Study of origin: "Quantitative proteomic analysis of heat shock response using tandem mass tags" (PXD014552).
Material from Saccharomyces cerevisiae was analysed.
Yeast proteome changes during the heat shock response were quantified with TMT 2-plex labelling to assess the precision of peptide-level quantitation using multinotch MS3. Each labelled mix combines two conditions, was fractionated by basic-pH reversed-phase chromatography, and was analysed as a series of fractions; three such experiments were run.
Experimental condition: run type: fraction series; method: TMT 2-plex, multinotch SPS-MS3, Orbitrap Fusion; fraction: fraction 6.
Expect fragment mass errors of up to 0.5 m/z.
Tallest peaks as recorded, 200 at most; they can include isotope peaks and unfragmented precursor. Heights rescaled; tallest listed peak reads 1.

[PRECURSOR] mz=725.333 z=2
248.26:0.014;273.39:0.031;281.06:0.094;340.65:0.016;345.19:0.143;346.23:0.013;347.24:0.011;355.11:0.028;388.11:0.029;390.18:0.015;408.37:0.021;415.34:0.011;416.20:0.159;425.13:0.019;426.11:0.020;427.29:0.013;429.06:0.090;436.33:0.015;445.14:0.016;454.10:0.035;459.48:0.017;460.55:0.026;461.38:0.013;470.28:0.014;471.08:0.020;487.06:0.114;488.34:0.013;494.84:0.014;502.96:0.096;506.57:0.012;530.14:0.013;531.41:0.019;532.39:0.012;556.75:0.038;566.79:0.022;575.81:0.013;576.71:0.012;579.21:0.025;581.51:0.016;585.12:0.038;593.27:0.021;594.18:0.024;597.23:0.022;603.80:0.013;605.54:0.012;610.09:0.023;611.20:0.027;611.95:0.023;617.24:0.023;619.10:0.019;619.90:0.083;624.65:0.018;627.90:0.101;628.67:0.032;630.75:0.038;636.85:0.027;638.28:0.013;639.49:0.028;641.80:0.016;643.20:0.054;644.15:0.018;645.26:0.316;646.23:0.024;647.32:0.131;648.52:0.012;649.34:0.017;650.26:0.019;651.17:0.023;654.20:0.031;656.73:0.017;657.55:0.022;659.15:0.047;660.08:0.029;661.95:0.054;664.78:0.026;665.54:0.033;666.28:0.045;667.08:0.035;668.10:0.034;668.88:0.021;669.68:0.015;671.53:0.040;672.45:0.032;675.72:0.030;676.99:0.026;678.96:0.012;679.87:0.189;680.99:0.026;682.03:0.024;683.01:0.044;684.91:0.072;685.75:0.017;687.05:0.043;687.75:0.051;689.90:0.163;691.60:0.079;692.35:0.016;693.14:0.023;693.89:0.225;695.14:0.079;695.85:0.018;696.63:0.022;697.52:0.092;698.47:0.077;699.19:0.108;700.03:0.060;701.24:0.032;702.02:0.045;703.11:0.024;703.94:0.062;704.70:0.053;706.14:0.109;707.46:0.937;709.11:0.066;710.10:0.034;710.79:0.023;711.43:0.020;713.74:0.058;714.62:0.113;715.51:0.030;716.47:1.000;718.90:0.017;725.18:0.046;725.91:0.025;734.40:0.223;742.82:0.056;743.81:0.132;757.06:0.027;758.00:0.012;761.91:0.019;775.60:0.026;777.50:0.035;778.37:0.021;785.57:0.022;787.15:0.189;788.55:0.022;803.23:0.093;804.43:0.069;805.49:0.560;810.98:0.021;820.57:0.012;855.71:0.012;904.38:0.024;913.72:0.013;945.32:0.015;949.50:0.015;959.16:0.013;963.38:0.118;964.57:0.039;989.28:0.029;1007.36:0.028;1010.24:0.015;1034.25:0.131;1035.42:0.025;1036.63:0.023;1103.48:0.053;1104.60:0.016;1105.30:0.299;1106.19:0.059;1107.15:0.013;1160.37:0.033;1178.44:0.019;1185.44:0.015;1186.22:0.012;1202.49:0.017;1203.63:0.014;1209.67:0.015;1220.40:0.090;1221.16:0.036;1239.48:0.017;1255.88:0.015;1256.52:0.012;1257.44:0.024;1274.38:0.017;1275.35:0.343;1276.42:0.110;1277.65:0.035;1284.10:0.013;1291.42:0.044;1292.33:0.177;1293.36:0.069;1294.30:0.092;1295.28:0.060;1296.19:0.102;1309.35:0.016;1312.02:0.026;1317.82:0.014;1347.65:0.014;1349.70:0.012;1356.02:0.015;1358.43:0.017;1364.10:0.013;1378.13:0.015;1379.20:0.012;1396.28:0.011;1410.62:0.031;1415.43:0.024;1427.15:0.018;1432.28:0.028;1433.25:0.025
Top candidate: [+229.1629]-DAAC[+57.0215]SAPSNGDR 99%
Calculated monoisotopic mass: 1448.6517 Da
Explained intensity: 31%
From protein: Delta-aminolevulinic acid dehydratase (HEM2, P05373)
Residues: 221-232
Organism: Saccharomyces cerevisiae
What each peak is: b1 = 345.19; b2 = 416.20; b3 = 487.06; y6 = 645.26; y6 isotope = 646.23; b4 = 647.32; y7-17 = 699.19; y7-17 isotope = 700.03; a5 = 706.14; b5 = 734.40; b6-18 = 787.15; y8 = 803.23; b6 = 805.49; y9 = 963.38; y9 isotope = 964.57; y10 = 1034.25; y10 isotope = 1035.42; b9 = 1103.48; b9 isotope = 1104.60; y11 = 1105.30; y11 isotope = 1106.19; b10 = 1160.37; b11-18 = 1257.44; b11 = 1275.35; b11 isotope = 1276.42